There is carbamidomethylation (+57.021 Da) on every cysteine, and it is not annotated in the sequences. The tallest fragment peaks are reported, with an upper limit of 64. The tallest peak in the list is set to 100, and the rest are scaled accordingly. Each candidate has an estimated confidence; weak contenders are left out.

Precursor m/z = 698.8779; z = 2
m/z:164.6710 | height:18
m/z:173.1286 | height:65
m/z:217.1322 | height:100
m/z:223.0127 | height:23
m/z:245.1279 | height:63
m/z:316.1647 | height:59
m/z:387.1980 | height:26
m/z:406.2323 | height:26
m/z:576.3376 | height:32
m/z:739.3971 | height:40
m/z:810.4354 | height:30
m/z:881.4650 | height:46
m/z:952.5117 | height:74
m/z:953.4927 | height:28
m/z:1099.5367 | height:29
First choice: TVPFAAAYGLTGTK
Estimated confidence: highly likely
Other possibilities: -
PTMs: none
Elemental formula: C65H101N15O19
Calculated monoisotopic mass: 1395.7398 Da
Precursor mass error: +1.0 ppm
Matched intensity: 81%
Precursor neutral mass: 1395.741 Da
Annotation:
m/z:164.6710 | height:18 | ann:unassigned
m/z:173.1286 | height:65 | ann:a2
m/z:217.1322 | height:100 | ann:int PF-CO
m/z:223.0127 | height:23 | ann:unassigned
m/z:245.1279 | height:63 | ann:int PF
m/z:316.1647 | height:59 | ann:int PFA
m/z:387.1980 | height:26 | ann:unassigned
m/z:406.2323 | height:26 | ann:y4
m/z:576.3376 | height:32 | ann:y6
m/z:739.3971 | height:40 | ann:y7
m/z:810.4354 | height:30 | ann:y8
m/z:881.4650 | height:46 | ann:y9
m/z:952.5117 | height:74 | ann:y10
m/z:953.4927 | height:28 | ann:unassigned
m/z:1099.5367 | height:29 | ann:unassigned

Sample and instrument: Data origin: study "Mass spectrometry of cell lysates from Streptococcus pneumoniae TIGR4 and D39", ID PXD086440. Organisms in this study: Streptococcus pneumoniae TIGR4 and Streptococcus pneumoniae D39. Proteolysis was carried out with trypsin. Run on Q Exactive HF.